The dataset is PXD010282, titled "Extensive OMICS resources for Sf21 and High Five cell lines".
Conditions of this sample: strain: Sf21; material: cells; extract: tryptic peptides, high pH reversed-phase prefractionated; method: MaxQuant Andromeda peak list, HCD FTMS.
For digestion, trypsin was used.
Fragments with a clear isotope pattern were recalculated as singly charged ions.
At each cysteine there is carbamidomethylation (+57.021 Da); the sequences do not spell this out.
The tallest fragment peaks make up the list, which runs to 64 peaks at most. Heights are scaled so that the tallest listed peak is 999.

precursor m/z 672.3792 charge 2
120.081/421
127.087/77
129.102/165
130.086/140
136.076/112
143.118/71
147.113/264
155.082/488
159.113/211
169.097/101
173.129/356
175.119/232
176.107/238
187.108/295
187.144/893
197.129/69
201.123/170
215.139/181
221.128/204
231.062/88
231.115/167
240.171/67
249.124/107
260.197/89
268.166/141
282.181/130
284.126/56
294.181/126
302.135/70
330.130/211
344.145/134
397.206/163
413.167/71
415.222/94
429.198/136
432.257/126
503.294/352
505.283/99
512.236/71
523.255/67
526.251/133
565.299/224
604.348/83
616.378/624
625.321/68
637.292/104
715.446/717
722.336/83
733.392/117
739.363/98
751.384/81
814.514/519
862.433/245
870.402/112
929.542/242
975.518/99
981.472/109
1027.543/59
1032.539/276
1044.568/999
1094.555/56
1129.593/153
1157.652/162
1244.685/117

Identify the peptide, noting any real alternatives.
VSLN(+0.98)DVVIASAVR
How sure: confident, 99%

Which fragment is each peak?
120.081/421 unassigned
127.087/77 unassigned
129.102/165 unassigned
130.086/140 unassigned
136.076/112 unassigned
143.118/71 unassigned
147.113/264 unassigned
155.082/488 unassigned
159.113/211 a2
169.097/101 b2-18
173.129/356 int SL-28
175.119/232 y1
176.107/238 unassigned
187.108/295 b2
187.144/893 unassigned
197.129/69 unassigned
201.123/170 int SL
215.139/181 unassigned
221.128/204 unassigned
231.062/88 int N(+0.98)D
231.115/167 unassigned
240.171/67 unassigned
249.124/107 unassigned
260.197/89 unassigned
268.166/141 unassigned
282.181/130 b3-18
284.126/56 unassigned
294.181/126 unassigned
302.135/70 unassigned
330.130/211 int N(+0.98)DV
344.145/134 int LN(+0.98)D
397.206/163 b4-18
413.167/71 unassigned
415.222/94 b4
429.198/136 int N(+0.98)DVV
432.257/126 y4
503.294/352 y5
505.283/99 unassigned
512.236/71 b5-18
523.255/67 unassigned
526.251/133 unassigned
565.299/224 unassigned
604.348/83 unassigned
616.378/624 y6
625.321/68 unassigned
637.292/104 unassigned
715.446/717 y7
722.336/83 unassigned
733.392/117 unassigned
739.363/98 unassigned
751.384/81 unassigned
814.514/519 y8
862.433/245 unassigned
870.402/112 unassigned
929.542/242 y9
975.518/99 unassigned
981.472/109 unassigned
1027.543/59 y10-17
1032.539/276 unassigned
1044.568/999 y10
1094.555/56 unassigned
1129.593/153 unassigned
1157.652/162 y11
1244.685/117 y12

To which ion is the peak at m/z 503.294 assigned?
The identity of the m/z 503.294 peak is y5: the last 5 residues (ASAVR), charge 1+.

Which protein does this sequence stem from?
acetyl-CoA C-acetyltransferase (LOC118276445, A0A2H1V442, Spodoptera frugiperda), residues 31 to 43.

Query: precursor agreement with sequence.
The deviation from the calculated m/z of 672.3801 is -1.3 ppm.